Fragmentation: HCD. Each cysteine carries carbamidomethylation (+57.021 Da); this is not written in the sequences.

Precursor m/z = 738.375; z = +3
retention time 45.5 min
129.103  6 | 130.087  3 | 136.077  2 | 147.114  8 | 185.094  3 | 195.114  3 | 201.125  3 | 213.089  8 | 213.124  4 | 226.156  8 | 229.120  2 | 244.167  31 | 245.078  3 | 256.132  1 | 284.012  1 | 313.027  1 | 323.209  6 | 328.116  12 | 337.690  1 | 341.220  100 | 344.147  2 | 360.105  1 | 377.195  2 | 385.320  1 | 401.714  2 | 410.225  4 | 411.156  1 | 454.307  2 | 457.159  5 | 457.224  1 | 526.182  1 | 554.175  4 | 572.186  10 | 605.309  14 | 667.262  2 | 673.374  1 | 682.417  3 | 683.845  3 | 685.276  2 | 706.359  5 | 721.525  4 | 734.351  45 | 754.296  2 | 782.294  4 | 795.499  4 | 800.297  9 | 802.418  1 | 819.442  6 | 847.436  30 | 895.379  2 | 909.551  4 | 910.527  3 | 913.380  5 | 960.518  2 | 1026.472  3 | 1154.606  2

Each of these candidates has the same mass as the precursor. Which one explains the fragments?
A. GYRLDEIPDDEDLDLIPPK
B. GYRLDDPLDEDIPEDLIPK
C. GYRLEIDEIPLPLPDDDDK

Best fit: A
Matched b and y ions: 13 for A, 4 for B and 4 for C.

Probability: 99%
Fragment ions: y3 at 341.220, b6 at 734.351, y2 at 244.167, b7 at 847.436, b5 at 605.309, PDD internal at 328.116, PDDED internal at 572.186, y2-H2O at 226.156, PD internal at 213.089, y1 at 147.114, a7 at 819.442, y3-H2O at 323.209, y1-H2O at 129.103, PDDE internal at 457.159, a6 at 706.359, y7 at 795.499, y1-NH3 at 130.087, y12^2+ at 683.845, y8 at 910.527, PD-CO internal at 185.094, PP internal at 195.114, DE internal at 245.078, LD-CO internal at 201.125, y6 at 682.417, Imm-Y at 136.077, b3 at 377.195, PDDEDL internal at 685.276, y4 at 454.307, DLD internal at 344.147, LD internal at 229.120, y10 at 1154.606, DDE internal at 360.105